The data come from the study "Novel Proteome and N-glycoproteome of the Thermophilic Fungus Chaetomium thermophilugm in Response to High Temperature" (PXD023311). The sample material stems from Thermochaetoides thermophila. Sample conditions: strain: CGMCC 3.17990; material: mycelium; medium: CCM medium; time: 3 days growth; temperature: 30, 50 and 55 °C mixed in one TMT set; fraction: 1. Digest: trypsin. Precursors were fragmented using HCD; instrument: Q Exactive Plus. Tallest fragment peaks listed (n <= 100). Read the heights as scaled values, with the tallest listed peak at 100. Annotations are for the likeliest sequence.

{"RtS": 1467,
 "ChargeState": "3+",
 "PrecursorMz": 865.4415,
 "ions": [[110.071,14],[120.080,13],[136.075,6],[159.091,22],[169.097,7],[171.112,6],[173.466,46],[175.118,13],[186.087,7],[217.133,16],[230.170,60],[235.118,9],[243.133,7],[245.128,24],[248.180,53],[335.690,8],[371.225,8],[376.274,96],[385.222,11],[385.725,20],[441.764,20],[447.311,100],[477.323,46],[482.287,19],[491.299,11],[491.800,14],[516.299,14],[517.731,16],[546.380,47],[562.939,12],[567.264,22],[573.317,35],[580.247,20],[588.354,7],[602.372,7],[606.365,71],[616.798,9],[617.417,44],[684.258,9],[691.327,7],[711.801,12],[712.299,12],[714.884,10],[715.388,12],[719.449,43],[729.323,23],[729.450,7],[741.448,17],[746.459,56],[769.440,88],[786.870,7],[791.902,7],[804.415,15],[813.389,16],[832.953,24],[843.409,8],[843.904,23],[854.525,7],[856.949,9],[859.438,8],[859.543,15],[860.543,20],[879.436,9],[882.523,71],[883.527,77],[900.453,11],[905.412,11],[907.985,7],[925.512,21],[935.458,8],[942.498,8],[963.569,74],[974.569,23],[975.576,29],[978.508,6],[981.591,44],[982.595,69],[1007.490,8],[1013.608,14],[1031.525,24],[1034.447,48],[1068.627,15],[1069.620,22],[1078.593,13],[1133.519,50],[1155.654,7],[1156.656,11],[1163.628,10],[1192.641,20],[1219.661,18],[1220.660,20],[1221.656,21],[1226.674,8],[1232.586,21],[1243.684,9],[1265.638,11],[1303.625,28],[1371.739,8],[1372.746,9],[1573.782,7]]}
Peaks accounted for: y1 +K[TMT6plex] at 376.274; y2 +T at 477.323; y3 +E at 606.365; y4 +I at 719.449; y6 +PF at 963.569; y6 2+ at 482.287; y7 +D at 1078.593; y8 +N at 1192.641; b2 +NA at 186.087; b5 +QEH at 580.247; b8 +PEV at 905.412; b9 +E at 1034.447; b9 2+ at 517.731; b10 +V at 1133.519; b10 2+ at 567.264; b11 +V at 1232.586; b11 2+ at 616.798; b12 +A at 1303.625; y3-H2O at 588.354; parent-H2O 3+ at 859.438; imm H at 110.071; imm F at 120.080; intact tag at 230.170
What it could be:
1. NAQEHPEVEVVAVNDPFIETK[TMT6plex]	90%
Mods: a TMT 6/10/11-plex tag on K21
Formula: C112[13C]4H181N28[15N]O38
Precursor mass error: -7.7 ppm
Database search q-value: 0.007
Species: Chaetomium thermophilum
Stretches of unproven order: N1-A2, Q3-H5, P6-V8, P16-F17